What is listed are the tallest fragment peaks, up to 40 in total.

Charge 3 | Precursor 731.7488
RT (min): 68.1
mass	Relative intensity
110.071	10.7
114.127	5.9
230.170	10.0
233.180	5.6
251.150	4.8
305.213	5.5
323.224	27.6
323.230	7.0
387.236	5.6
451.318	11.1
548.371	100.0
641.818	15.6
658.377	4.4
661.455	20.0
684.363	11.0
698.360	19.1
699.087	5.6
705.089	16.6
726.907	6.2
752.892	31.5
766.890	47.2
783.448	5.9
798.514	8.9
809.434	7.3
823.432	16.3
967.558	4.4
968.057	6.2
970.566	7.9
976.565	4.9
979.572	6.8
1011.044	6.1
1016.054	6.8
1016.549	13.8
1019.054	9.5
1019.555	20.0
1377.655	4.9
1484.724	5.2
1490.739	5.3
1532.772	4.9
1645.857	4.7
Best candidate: (+304.21)-M(+15.99)AAK(+304.21)S(+79.97)QPNIPK(+304.21)
Certainty: 0.90
Modifications: a TMTpro tag on the N-terminus, oxidation on M1, a TMTpro tag on K4, phosphorylation on S5 and a TMTpro tag on K11 | Monoisotopic mass: 2192.2210 Da | Mass error: +1.6 ppm | Matched intensity: 41% | Bonds covered: 3 of 10 | Species: Homo sapiens | Neutral mass: 2192.225 Da
Fragment annotation:
305.213  tag ion
451.318  y1
548.371  y2
661.455  y3
699.087  precursor-H3PO4+++
766.890  b8++
823.432  b9++
1532.772  b8
1645.857  b9

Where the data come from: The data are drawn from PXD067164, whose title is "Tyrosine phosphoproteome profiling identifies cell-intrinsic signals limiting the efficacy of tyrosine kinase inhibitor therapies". Organism of origin: Homo sapiens. Tyrosine phosphoproteome profiling of tyrosine kinase-driven non-small cell lung cancer cell lines that are tolerant or sensitive to genotype-matched kinase inhibitors (MET, ALK, EGFR), comparing basal and inhibitor-treated phosphotyrosine signaling. Each run is one TMTpro multiplex combining several cell lines and treatment conditions for one driver kinase. Conditions of this sample: material: cultured cancer cells; medium: RPMI-1640 with 10% FBS; extract: phosphotyrosine peptide immunoprecipitation then Fe-NTA enrichment. Proteins were cut into peptides with trypsin. MS instrument: Orbitrap Exploris 480 | fragmentation: HCD.